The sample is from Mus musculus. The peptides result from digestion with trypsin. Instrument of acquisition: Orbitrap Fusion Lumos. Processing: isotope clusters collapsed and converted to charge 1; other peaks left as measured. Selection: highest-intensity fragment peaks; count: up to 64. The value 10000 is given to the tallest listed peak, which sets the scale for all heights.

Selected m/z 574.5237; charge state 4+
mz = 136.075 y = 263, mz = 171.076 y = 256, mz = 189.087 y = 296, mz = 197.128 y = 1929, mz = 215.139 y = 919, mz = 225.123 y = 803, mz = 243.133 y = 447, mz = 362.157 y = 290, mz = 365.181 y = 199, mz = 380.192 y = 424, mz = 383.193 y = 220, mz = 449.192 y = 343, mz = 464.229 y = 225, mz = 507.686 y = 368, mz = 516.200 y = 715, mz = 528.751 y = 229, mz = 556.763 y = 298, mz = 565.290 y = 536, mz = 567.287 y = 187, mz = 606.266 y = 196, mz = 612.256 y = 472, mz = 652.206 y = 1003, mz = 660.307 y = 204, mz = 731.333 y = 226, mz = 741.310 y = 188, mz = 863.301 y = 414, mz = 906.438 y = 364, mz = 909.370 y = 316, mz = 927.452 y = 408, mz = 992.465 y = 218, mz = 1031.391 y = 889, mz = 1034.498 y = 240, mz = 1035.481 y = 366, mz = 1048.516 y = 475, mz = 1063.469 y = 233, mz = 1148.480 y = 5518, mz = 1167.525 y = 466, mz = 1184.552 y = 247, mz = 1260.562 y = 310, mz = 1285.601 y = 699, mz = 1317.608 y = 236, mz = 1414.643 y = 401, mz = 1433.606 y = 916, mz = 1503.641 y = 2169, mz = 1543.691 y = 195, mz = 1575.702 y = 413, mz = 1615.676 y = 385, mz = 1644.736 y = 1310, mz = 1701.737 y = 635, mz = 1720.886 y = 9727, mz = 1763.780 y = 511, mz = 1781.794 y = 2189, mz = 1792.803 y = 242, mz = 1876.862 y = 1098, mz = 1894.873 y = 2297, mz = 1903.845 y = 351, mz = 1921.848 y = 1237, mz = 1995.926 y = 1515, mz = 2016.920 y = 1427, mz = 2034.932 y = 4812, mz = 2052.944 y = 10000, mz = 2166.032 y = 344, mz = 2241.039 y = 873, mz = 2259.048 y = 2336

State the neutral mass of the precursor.
2294.066 Da, the result of (m/z minus 1.00728) times 4.

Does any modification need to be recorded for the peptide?
No reportable modification.

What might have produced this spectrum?
ELGTLHTEETQEGSQKHEEL
Certainty: 99%

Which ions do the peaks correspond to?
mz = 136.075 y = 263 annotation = ?, mz = 171.076 y = 256 annotation = ?, mz = 189.087 y = 296 annotation = ?, mz = 197.128 y = 1929 annotation = ?, mz = 215.139 y = 919 annotation = a2, mz = 225.123 y = 803 annotation = b2-H2O, mz = 243.133 y = 447 annotation = b2, mz = 362.157 y = 290 annotation = ?, mz = 365.181 y = 199 annotation = ?, mz = 380.192 y = 424 annotation = ?, mz = 383.193 y = 220 annotation = b4-H2O, mz = 449.192 y = 343 annotation = ?, mz = 464.229 y = 225 annotation = y8^2, mz = 507.686 y = 368 annotation = ?, mz = 516.200 y = 715 annotation = ?, mz = 528.751 y = 229 annotation = y9^2, mz = 556.763 y = 298 annotation = ?, mz = 565.290 y = 536 annotation = ?, mz = 567.287 y = 187 annotation = ?, mz = 606.266 y = 196 annotation = ?, mz = 612.256 y = 472 annotation = ?, mz = 652.206 y = 1003 annotation = ?, mz = 660.307 y = 204 annotation = ?, mz = 731.333 y = 226 annotation = ?, mz = 741.310 y = 188 annotation = ?, mz = 863.301 y = 414 annotation = ?, mz = 906.438 y = 364 annotation = ?, mz = 909.370 y = 316 annotation = ?, mz = 927.452 y = 408 annotation = y8, mz = 992.465 y = 218 annotation = b9-H2O, mz = 1031.391 y = 889 annotation = ?, mz = 1034.498 y = 240 annotation = ?, mz = 1035.481 y = 366 annotation = ?, mz = 1048.516 y = 475 annotation = ?, mz = 1063.469 y = 233 annotation = ?, mz = 1148.480 y = 5518 annotation = ?, mz = 1167.525 y = 466 annotation = y10-NH3, mz = 1184.552 y = 247 annotation = y10, mz = 1260.562 y = 310 annotation = ?, mz = 1285.601 y = 699 annotation = y11, mz = 1317.608 y = 236 annotation = ?, mz = 1414.643 y = 401 annotation = y12, mz = 1433.606 y = 916 annotation = ?, mz = 1503.641 y = 2169 annotation = ?, mz = 1543.691 y = 195 annotation = y13, mz = 1575.702 y = 413 annotation = ?, mz = 1615.676 y = 385 annotation = ?, mz = 1644.736 y = 1310 annotation = y14, mz = 1701.737 y = 635 annotation = ?, mz = 1720.886 y = 9727 annotation = ?, mz = 1763.780 y = 511 annotation = y15-H2O, mz = 1781.794 y = 2189 annotation = y15, mz = 1792.803 y = 242 annotation = ?, mz = 1876.862 y = 1098 annotation = y16-H2O, mz = 1894.873 y = 2297 annotation = y16, mz = 1903.845 y = 351 annotation = ?, mz = 1921.848 y = 1237 annotation = ?, mz = 1995.926 y = 1515 annotation = y17, mz = 2016.920 y = 1427 annotation = b18-H2O, mz = 2034.932 y = 4812 annotation = b18, mz = 2052.944 y = 10000 annotation = y18, mz = 2166.032 y = 344 annotation = y19, mz = 2241.039 y = 873 annotation = ?, mz = 2259.048 y = 2336 annotation = ?

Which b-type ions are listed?
b2 and b18.

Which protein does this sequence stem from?
UDP-glucose:glycoprotein glucosyltransferase 1 (Uggt1, Q6P5E4), residues 1532 to 1551.

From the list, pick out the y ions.
y8, y9, y10, y11, y12, y13, y14, y15, y16, y17, y18 and y19.

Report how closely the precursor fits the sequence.
The m/z should be 574.5238 in theory, so the error is -0.2 ppm.